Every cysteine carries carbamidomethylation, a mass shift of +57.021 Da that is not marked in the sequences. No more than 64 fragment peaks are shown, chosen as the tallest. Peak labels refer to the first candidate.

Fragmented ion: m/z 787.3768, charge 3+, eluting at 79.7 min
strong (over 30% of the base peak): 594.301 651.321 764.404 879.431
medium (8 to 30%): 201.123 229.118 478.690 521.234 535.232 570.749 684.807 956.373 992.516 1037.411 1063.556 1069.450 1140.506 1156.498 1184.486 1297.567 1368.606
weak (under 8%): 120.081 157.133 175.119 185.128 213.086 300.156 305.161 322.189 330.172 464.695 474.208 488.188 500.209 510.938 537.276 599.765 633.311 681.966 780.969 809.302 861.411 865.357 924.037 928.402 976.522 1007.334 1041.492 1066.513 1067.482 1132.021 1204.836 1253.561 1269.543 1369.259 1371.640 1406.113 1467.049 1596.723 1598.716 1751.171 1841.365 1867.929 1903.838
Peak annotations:
  175.119 y(1) +R
  322.189 y(2) +F
  537.276 y(4) +TN
  594.301 y(5) +G
  651.321 y(6) +G
  764.404 y(7) +L
  879.431 y(8) +D
  992.516 y(9) +L
  1063.556 y(10) +A
  1066.513 y(20)++
  229.118 b(2) +[Formyl]-SI
  1037.411 b(10)
  1184.486 b(11) +F
  1297.567 b(12) +L
  1368.606 b(13) +A
  684.807 b(13)++
  1596.723 b(15) +LD
  305.161 y(2)-NH3
  633.311 y(6)-H2O
  861.411 y(8)-H2O
  201.123 a(2)
  157.133 LA-CO internal
  185.128 LA internal
  213.086 PD internal
  300.156 ALD internal
  120.081 immonium F
Possible peptides:
* [Formyl]-SIPDGTEHGDFLALDLGGTNFR [65%]
* S[Formyl]IPDGTEHGDFLALDLGGTNFR [15%]
Neutral mass: 2359.109 Da

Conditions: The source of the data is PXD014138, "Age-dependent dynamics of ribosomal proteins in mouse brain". The sample is from Mus musculus. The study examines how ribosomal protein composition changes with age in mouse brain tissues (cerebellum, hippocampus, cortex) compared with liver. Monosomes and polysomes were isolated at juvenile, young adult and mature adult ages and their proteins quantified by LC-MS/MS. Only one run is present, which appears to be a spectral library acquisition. Conditions of this sample: strain: CD-1 IGS. Peptides were generated by digestion with trypsin. The instrument in this experiment was Orbitrap Fusion.